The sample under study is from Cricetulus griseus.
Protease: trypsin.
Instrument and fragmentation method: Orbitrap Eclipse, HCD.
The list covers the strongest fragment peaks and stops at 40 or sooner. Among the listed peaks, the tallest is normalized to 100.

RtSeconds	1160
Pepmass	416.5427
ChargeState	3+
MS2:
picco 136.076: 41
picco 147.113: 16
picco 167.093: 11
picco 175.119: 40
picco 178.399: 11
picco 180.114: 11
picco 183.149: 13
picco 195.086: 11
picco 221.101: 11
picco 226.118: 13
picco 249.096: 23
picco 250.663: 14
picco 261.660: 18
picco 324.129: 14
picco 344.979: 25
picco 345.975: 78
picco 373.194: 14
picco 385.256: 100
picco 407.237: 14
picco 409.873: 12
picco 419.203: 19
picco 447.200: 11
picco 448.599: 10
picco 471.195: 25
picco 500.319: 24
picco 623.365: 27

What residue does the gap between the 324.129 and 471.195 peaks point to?
It works out to 147.066, which fits phenylalanine (F) (residue mass 147.068).

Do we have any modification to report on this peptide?
No modifications to list.

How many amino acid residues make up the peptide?
10 residues in total.

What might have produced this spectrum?
1. GHEFYNPQKK, 99%

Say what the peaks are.
385.256 → y3-H2O
136.076 → imm Y
471.195 → b4
500.319 → y4
147.113 → y1
324.129 → b3
250.663 → y4++
167.093 → a2
195.086 → b2

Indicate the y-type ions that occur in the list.
y1 and y4.

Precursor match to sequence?
Theoretical m/z = 416.5438, thus error = -2.6 ppm.